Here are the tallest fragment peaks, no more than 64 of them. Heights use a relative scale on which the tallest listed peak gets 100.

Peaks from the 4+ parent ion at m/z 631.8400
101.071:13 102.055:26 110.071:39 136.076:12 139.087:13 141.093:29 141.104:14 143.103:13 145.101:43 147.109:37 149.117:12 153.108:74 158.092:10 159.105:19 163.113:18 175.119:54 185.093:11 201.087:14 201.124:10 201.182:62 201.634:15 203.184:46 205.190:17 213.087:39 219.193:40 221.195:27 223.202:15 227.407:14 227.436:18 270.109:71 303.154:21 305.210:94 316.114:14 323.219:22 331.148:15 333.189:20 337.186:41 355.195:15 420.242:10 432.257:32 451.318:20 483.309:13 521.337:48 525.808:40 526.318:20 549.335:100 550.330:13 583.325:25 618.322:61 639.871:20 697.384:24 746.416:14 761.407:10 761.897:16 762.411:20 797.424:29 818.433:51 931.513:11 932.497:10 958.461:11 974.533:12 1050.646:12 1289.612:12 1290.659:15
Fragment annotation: 175.119 = y(1), 333.189 = y(3), 432.257 = y(4), 618.322 = y(6), 525.808 = y(7)^2+, 583.325 = y(8)^2+, 639.871 = y(9)^2+, 697.384 = y(10)^2+, 761.897 = y(11)^2+, 797.424 = y(12)^2+, 549.335 = b(2), 761.407 = b(4), 818.433 = b(5), 931.513 = b(6), 158.092 = y(1)-NH3, 521.337 = a(2), 270.109 = internal-PDG, 316.114 = internal-AED, 102.055 = Imm-E
Peptide: [+304.2054]-PFPDGLAEDIDK[+304.2054]GEVSAR
Match probability: 99%
PTMs: an iTRAQ 8-plex tag on the N-terminus and an iTRAQ 8-plex tag on K12 | Monoisotopic mass: 2523.3430 Da | Cleavages seen: 13 of 17 | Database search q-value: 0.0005 | Organism: Capra hircus | Neutral mass: 2523.331 Da

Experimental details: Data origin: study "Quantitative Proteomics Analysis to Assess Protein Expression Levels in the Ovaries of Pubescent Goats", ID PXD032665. organism=Capra hircus. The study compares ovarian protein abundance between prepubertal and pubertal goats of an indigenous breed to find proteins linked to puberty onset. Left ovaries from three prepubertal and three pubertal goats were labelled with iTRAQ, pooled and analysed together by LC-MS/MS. Recorded for this sample: strain: Anhui white goat; material: ovary; itraq mix: prepubertal and pubertal ovaries. Proteins were cut into peptides with trypsin. Instrument for these spectra: Q Exactive HF.